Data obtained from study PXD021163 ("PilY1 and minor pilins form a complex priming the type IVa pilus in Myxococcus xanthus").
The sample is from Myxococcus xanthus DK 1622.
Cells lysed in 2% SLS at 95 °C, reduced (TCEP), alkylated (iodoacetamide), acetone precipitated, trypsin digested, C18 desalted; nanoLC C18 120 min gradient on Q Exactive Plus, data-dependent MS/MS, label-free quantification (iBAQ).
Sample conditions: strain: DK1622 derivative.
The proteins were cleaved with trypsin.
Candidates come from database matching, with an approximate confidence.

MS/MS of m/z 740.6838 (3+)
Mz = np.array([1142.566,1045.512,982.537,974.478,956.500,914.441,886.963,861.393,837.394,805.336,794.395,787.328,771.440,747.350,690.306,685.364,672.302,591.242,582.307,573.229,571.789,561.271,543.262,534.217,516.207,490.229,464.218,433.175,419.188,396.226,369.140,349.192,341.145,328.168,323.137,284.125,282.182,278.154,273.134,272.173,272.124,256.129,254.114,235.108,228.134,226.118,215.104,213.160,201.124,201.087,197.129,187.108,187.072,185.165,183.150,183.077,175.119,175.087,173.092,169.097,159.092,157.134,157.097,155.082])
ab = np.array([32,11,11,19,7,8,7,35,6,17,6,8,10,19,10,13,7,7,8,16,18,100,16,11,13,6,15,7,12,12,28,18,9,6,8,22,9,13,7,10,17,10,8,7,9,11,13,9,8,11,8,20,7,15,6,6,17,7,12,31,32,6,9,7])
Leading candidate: EAADFGVDVSSPAINWPN(deam)AMK
Confidence: 99%
Not ruled out: none found
PTMs: deamidation on N18
Backbone bonds with an ion: 15 of 20
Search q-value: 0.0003
Source protein: Dihydrolipoyl dehydrogenase (lpdA, Q1D4M9)
Protein positions: 66-86
Residues whose order the peaks leave open: E1-A2, D4-F5, V9-S11, M20-K21
Peak labels:
278.154  y2
349.192  y3
464.218  y4
561.271  y5
747.350  y6
861.393  y7
974.478  y8
1045.512  y9
1142.566  y10
571.789  y10^2
201.087  b2
272.124  b3
534.217  b5
591.242  b6
690.306  b7
805.336  b8
183.077  b2-18
254.114  b3-18
369.140  b4-18
516.207  b5-18
573.229  b6-18
672.302  b7-18
787.328  b8-18
173.092  a2
157.097  int GV
169.097  int PA
187.072  int AD
187.108  int VS
215.104  int VD
228.134  int IN
256.129  int SPA
282.182  int PAI
284.125  int PN(deam)A
396.226  int PAIN
582.307  int PAINW
159.092  imm. W